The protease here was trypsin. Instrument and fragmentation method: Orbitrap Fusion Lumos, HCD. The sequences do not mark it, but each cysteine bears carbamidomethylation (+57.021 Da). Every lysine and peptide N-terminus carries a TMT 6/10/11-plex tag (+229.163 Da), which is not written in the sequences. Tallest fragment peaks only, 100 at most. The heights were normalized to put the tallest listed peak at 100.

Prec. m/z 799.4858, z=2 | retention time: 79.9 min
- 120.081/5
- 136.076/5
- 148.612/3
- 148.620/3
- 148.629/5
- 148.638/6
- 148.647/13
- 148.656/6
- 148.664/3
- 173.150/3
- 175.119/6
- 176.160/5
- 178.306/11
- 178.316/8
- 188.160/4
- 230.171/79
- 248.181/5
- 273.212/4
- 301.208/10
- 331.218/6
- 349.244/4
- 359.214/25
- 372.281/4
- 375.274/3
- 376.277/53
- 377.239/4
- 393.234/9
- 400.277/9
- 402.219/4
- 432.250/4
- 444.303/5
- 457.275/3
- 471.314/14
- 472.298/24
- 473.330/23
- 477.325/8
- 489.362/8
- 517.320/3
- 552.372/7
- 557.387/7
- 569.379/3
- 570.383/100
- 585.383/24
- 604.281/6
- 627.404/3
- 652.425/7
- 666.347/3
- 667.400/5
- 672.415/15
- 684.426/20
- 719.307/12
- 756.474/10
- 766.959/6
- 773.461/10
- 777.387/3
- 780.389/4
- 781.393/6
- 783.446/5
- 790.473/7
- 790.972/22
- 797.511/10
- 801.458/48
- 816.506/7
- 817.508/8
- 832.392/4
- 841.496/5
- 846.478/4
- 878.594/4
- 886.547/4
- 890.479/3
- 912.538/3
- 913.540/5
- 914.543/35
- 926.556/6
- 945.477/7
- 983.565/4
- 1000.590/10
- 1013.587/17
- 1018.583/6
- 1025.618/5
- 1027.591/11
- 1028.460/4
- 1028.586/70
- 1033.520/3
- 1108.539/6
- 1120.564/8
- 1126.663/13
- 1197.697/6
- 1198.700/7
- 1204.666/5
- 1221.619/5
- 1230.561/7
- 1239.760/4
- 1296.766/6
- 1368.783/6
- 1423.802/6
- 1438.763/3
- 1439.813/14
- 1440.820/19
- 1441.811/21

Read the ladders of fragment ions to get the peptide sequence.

Precursor neutral mass is 1596.957 Da (m/z 799.4858, charge state 2+).

The y-ion series, read from the C-terminus, with a start of 19.018 (water plus a proton):
y1 376.277: +357.259 = K(+229.16)
y2 473.330: +97.053 = P
y3 570.383: +97.053 = P
y4 684.426: +114.043 = N
y5 797.511: +113.085 = L/I
y6 926.556: +129.045 = E
y7 1013.587: +87.031 = S
y8 1126.663: +113.076 = L/I
y9 1239.760: +113.097 = L/I
What is left from the last y ion to MH+: 358.20 = E with the terminal +229.16

b series, N-terminal residue first, counted from a proton (1.007):
b1 359.214: +358.207 = E with the terminal +229.16
b2 472.298: +113.084 = L/I
b3 585.383: +113.085 = L/I
b4 672.415: +87.032 = S
b5 801.458: +129.043 = E
b6 914.543: +113.085 = L/I
b7 1028.586: +114.043 = N
From the end of the b ladder to the whole peptide (MH+, less water): 551.37 = a gap (residues unknown)

Peptide match ELLSELNPPK; calc. mass 1596.949 Da. Note that the steps do not separate L from I.

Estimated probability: 0.99
What each peak is: 230.171 is tag ion, 331.218 is a1, 359.214 is b1, 376.277 is y1, 444.303 is a2, 472.298 is b2, 473.330 is y2, 552.372 is y3-H2O, 557.387 is a3, 570.383 is y3, 585.383 is b3, 667.400 is y4-NH3, 672.415 is b4, 684.426 is y4, 773.461 is a5, 783.446 is b5-H2O, 790.473 is precursor-H2O++, 790.972 is precursor-NH3++, 797.511 is y5, 801.458 is b5, 886.547 is a6, 914.543 is b6, 926.556 is y6, 1000.590 is a7, 1013.587 is y7, 1028.586 is b7, 1126.663 is y8, 1239.760 is y9